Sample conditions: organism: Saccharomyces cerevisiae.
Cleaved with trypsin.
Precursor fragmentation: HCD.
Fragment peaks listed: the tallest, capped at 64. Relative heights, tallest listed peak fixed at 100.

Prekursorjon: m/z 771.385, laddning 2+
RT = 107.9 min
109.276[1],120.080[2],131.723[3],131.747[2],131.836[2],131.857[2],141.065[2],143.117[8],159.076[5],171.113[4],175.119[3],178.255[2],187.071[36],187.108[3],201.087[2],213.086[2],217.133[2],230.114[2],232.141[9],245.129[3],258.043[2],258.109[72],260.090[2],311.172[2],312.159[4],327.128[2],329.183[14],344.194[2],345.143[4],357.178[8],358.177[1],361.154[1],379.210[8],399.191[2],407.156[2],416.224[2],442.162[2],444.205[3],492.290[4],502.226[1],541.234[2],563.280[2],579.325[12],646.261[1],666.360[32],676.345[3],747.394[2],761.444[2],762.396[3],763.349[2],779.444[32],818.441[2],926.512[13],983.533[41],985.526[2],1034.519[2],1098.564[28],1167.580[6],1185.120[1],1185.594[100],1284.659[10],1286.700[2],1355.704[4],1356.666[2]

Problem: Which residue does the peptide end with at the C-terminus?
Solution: Arginine [R].

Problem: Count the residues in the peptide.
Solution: It contains 15 residues.

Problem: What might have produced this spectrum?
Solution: GEAVSDGFLSSLFGR (high, 99%)

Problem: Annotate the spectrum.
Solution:
- 120.08: F immonium
- 143.12: internal-AV-CO
- 159.08: a2
- 171.11: internal-AV
- 175.12: y1
- 187.07: b2
- 187.11: internal-VS
- 201.09: internal-EA
- 230.11: a3
- 232.14: y2
- 258.11: b3
- 260.09: internal-SDG
- 329.18: a4
- 357.18: b4
- 379.21: y3
- 407.16: internal-SDGF
- 444.21: b5
- 492.29: y4
- 541.23: b6-H2O
- 579.33: y5
- 666.36: y6
- 779.44: y7
- 926.51: y8
- 983.53: y9
- 1098.56: y10
- 1167.58: y11-H2O
- 1185.59: y11
- 1284.66: y12
- 1355.70: y13

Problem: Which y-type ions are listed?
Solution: y1, y2, y3, y4, y5, y6, y7, y8, y9, y10, y11, y12 and y13.

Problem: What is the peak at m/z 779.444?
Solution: The signal at m/z 779.444 corresponds to y7, namely the last 7 residues (LSSLFGR), charge 1+.

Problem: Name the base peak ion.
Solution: m/z: 1185.594 | Ion: y11 | Description: the last 11 residues (SDGFLSSLFGR), charge 1+